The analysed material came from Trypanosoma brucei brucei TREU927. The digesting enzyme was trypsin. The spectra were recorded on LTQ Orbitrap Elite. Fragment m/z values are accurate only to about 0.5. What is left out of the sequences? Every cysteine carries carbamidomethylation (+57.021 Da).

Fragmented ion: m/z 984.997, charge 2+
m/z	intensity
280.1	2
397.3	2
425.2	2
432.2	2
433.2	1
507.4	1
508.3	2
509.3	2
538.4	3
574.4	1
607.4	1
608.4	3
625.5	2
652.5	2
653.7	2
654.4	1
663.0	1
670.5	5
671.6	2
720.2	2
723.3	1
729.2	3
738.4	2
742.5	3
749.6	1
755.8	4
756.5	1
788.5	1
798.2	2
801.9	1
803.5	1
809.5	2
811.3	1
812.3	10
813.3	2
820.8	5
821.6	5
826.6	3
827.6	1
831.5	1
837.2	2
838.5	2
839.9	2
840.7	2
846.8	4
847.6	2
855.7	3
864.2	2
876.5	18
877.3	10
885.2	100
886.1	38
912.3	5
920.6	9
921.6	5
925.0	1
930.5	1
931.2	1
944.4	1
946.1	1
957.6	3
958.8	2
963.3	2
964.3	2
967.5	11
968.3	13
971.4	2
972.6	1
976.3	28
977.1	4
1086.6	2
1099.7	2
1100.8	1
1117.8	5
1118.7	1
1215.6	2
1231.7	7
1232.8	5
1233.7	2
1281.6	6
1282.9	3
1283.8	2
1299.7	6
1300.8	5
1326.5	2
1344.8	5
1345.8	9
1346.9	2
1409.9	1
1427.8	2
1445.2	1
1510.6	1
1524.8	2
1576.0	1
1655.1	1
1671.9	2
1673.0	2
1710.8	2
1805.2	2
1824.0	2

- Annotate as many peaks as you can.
  y6	670.5
y7 +R	826.6
y8 +M	957.6
y9 +C	1117.8
y10 +N	1231.7
y11 +I	1344.8
y14 +PMV	1671.9
y15++ +P	885.2
y16++ +A	920.6
b7	738.4
b11	1299.7
b13 +PQ	1524.8
y6-H2O	652.5
b11-H2O	1281.6
p-H2O++	976.3
y6 M+1	671.6
y7 M+1	827.6
y9 M+1	1118.7
y10 M+1	1232.8
b11 M+1	1300.8
y14 M+1	1673.0

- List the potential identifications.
  1. EAPPMVINCMRPQNALK (0.99)

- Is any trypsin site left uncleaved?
  None were missed.

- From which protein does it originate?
  Spliced leader RNA PSE-promoter transcription factor, putative (Tb07.27M11.650, Q57WR3), residues 457 to 473.

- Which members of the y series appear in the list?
  y6, y7, y8, y9, y10, y11, y14, y15 and y16.